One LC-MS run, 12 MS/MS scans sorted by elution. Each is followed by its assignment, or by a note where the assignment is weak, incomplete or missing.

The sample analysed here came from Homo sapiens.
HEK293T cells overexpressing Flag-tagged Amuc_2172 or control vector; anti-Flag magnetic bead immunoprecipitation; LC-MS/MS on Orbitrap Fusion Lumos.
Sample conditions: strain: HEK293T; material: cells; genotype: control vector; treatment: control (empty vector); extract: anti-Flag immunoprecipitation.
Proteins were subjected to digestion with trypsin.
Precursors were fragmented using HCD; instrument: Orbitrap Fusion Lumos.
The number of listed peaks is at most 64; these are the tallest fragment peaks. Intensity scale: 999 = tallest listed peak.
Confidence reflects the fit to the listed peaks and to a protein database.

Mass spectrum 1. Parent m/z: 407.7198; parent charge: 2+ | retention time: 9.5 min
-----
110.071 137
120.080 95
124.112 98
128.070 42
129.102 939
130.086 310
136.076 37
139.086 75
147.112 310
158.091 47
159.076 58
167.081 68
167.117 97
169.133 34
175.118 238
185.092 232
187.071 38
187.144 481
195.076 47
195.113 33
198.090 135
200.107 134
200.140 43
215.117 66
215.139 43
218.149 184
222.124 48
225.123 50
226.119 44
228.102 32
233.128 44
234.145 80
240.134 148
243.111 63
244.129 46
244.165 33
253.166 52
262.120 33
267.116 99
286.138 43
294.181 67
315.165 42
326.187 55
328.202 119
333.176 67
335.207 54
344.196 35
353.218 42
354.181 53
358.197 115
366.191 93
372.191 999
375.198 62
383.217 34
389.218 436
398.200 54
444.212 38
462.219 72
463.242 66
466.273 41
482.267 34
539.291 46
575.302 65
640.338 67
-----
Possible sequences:
- [Glu->pyro-Glu]-EKIEDAK - 55%
- another sequence or form - 45%
Marked peaks:
y1+ 147.112
y2+ 218.149
y3+ 333.176
y4+ 462.219
y5+ 575.302
b2+ 240.134
b3+ 353.218
y1-H2O+ 129.102
y1-NH3+ 130.086
y2-H2O+ 200.140
y3-H2O+ 315.165
y4-H2O+ 444.212
b2-H2O+ 222.124
b3-H2O+ 335.207

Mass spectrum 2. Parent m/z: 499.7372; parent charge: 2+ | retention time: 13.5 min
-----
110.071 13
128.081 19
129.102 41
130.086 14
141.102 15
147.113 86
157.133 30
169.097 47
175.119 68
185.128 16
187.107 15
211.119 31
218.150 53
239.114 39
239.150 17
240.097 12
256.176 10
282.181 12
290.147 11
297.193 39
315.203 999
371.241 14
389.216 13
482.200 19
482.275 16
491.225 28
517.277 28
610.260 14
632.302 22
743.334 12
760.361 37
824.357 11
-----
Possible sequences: none found

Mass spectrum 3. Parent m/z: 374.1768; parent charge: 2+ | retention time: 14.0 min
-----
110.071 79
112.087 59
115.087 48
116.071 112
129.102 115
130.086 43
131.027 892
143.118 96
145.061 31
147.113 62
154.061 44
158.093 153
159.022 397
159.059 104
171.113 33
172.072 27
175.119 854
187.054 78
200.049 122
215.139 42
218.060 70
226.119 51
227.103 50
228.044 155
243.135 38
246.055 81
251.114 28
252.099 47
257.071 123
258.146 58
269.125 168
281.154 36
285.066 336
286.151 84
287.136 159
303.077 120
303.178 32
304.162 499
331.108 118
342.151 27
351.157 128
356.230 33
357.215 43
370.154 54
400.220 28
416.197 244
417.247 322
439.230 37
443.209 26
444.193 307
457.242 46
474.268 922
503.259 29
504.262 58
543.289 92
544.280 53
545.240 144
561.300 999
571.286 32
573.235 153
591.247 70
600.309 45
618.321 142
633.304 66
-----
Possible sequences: unidentified

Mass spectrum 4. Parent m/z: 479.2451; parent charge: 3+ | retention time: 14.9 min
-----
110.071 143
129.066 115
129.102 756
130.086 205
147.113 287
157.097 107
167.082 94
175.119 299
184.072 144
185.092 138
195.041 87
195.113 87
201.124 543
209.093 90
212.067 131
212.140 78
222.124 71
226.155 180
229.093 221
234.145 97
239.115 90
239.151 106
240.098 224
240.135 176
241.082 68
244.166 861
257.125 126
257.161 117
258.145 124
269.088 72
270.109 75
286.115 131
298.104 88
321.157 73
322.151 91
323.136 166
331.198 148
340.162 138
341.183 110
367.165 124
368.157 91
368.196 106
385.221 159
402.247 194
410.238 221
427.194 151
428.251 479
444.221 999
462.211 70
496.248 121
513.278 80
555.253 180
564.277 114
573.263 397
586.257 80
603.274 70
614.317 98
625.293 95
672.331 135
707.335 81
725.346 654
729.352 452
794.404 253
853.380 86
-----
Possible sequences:
- KQQQEPT[Dehydrated]GEPSPK - 80%
- another sequence or form - 20%
Marked peaks:
y1+ 147.113
y2+ 244.166
y3+ 331.198
y4+ 428.251
y6+ 614.317
y8+ 794.404
b2+ 257.161
b3+ 385.221
b4+ 513.278
y1-H2O+ 129.102
y1-NH3+ 130.086
y2-H2O+ 226.155
y3-H2O++ 157.097
y4-H2O+ 410.238
b2-H2O+ 239.151
b2-NH3+ 240.135
b3-NH3+ 368.196
b4-NH3+ 496.248
b5-NH3+ 625.293
int(T[Dehydrated]GE) 270.109

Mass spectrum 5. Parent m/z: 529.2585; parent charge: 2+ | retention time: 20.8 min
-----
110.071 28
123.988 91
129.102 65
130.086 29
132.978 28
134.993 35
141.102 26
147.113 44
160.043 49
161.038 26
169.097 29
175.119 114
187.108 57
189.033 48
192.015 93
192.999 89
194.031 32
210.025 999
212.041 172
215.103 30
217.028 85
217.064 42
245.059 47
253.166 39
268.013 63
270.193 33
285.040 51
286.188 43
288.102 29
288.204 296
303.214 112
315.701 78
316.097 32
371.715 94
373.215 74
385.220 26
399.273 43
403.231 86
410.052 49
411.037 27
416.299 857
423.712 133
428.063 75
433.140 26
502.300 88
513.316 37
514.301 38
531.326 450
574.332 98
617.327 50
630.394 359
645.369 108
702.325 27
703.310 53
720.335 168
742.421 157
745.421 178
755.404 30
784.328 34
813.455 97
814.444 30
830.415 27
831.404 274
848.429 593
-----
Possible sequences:
- M[Oxidation]D[Dehydrated]APASAAAVR - 40%
- another sequence or form - 60%
Marked peaks:
y1+ 175.119
y6+ 574.332
y7+ 645.369
y8+ 742.421
y8++ 371.715
y9+ 813.455
b2+ 245.059
b3+ 316.097
b9+ 784.328
b9-CH4SO+ 720.335
a2+ 217.064
a3+ 288.102

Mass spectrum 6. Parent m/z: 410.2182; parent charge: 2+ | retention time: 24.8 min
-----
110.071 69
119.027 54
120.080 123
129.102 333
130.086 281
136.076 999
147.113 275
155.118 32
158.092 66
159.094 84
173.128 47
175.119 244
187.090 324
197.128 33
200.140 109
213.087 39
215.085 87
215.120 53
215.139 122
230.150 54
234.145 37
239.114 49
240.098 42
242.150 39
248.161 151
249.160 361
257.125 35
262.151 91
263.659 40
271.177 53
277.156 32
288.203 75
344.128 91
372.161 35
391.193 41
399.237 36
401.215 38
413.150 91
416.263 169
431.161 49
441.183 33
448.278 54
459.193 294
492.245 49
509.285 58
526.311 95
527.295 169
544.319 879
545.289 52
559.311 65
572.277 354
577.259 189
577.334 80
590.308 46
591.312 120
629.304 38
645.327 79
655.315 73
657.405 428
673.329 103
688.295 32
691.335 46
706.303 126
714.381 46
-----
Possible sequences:
- M[Oxidation]IE[Dehydrated]SLTK - 85%
- another sequence or form - 15%
Share of listed intensity explained: 27% | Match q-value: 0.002
Marked peaks:
y1+ 147.113
y2+ 248.161
y4+ 448.278
y5+ 559.311
b3+ 372.161
b4+ 459.193
b5+ 572.277
b6+ 673.329
y1-H2O+ 129.102
y1-NH3+ 130.086
y2-H2O+ 230.150
b2-CH4SO+ 197.128
b4-H2O+ 441.183
b6-H2O+ 655.315
a6+ 645.327
precursor-H2O++ 401.215

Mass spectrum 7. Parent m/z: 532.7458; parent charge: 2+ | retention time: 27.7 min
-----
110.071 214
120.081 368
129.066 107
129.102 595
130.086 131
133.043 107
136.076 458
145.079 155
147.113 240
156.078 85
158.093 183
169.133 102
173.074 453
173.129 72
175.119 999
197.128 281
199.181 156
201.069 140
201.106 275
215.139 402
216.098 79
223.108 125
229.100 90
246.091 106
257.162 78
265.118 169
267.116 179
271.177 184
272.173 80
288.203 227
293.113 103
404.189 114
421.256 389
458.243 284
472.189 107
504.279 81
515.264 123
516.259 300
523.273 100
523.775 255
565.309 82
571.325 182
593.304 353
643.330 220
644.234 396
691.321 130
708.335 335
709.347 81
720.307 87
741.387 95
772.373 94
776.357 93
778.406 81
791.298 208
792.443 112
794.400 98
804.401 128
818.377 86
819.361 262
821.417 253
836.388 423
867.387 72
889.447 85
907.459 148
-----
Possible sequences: unknown

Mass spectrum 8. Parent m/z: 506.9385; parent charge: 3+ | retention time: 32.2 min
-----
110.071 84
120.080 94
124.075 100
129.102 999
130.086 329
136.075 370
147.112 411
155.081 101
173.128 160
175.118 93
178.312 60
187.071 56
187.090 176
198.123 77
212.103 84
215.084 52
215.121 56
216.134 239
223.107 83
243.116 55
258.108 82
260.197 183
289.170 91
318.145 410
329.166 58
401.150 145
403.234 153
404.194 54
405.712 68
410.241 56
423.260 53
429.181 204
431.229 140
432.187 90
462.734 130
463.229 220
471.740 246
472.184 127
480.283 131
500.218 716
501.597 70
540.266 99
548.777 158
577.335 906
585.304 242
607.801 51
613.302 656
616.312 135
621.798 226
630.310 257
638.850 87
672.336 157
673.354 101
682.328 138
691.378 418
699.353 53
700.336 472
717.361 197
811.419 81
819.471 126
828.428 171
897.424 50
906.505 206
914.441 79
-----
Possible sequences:
- M[Oxidation]LGE[Dehydrated]ALSKNPGYIK - 45%
- another sequence or form - 55%
Marked peaks:
y1+ 147.112
y2+ 260.197
y3+ 423.260
y4+ 480.283
y5+ 577.335
y5++ 289.170
y6+ 691.378
y7+ 819.471
y7++ 410.241
y8+ 906.505
b3+ 318.145
b4+ 429.181
b5+ 500.218
b6+ 613.302
b7+ 700.336
b8+ 828.428
b9++ 471.740
b11++ 548.777
b12++ 630.310
y1-H2O+ 129.102
y1-NH3+ 130.086
b2-H2O+ 243.116
b7-H2O+ 682.328
b8-H2O++ 405.712
b9-H2O++ 462.734
b9-NH3++ 463.229
b11-NH3++ 540.266
b12-NH3++ 621.798
a6+ 585.304
a7+ 672.336
int(PG) 155.081
int(SK-H2O) 198.123
int(NP) 212.103
int(SK) 216.134
int(PGYI) 431.229
int(NPGY) 432.187
Y immonium 136.075

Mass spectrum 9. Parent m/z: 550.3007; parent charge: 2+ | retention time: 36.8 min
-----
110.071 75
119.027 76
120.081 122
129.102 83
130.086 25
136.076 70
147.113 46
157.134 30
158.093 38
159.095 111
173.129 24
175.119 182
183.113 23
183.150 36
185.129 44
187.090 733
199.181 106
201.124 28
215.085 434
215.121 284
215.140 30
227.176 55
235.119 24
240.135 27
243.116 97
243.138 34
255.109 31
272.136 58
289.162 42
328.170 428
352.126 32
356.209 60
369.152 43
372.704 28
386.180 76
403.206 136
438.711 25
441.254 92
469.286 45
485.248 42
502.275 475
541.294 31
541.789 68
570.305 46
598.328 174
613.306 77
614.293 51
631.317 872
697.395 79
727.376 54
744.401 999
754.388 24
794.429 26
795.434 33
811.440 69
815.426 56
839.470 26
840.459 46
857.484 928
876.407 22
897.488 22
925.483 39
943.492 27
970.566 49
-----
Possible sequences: not identified

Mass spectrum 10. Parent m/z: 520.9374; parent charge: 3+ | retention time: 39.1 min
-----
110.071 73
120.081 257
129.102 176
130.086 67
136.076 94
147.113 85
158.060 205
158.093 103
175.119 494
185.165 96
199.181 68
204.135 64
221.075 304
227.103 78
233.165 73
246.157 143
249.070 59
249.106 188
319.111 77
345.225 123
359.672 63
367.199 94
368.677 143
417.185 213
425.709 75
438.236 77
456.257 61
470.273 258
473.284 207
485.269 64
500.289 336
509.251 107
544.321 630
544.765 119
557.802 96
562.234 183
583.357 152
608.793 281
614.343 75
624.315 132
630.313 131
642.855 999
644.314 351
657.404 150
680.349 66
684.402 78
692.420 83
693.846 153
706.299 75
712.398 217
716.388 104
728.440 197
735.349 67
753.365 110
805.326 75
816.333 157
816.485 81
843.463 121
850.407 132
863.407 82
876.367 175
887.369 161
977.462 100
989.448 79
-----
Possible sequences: no peptide assigned

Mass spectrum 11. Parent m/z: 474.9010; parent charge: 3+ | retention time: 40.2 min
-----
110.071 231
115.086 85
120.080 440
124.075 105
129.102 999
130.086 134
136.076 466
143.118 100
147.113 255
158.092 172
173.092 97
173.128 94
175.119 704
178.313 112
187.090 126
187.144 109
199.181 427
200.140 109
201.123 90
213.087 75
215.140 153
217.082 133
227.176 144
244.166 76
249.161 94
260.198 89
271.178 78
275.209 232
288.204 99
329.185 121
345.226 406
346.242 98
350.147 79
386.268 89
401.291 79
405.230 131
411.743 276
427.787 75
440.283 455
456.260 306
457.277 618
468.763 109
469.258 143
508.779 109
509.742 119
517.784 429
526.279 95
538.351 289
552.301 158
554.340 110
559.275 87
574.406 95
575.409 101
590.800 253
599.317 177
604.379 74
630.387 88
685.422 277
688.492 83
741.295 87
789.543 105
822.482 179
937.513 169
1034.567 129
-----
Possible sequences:
- M[Oxidation]LE[Dehydrated]DRDLFVMR - 45%
- another sequence or form - 55%
Marked peaks:
y1+ 175.119
y3+ 405.230
y4+ 552.301
y7++ 468.763
y8++ 526.279
b8++ 509.742
b9++ 559.275
y1-NH3+ 158.092
b6-NH3+ 741.295
F immonium 120.080

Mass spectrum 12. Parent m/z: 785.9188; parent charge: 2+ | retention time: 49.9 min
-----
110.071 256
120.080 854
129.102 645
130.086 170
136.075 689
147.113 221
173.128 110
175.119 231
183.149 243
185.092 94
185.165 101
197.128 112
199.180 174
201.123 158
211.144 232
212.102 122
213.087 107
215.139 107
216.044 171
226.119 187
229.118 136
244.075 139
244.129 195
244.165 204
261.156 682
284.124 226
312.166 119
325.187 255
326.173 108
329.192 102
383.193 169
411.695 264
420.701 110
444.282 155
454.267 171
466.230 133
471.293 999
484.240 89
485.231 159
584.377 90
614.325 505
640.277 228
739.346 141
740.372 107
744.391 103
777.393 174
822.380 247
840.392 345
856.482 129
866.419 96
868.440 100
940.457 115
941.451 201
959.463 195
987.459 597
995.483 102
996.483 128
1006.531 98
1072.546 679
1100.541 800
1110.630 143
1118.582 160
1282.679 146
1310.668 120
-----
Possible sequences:
- M[Oxidation]NLPGE[Dehydrated]VTFLPLNK - 55%
- M[Oxidation]NLPGEVT[Dehydrated]FLPLNK - 10%
- another sequence or form - 35%
The site of the modification is ambiguous.
Marked peaks for the leading candidate:
y1+ 147.113
y2+ 261.156
y4+ 471.293
y5+ 584.377
b6+ 640.277
b7+ 739.346
b8+ 840.392
b9+ 987.459
b10+ 1100.541
y1-H2O+ 129.102
y1-NH3+ 130.086
y2-NH3+ 244.129
y4-NH3+ 454.267
b2-H2O+ 244.075
b8-H2O+ 822.380
a9+ 959.463
a10+ 1072.546
int(VT-CO) 173.128
int(LP-CO) 183.149
int(VT) 201.123
int(LP) 211.144
int(NLP) 325.187
int(PGE[Dehydrated]VT) 466.230
F immonium 120.080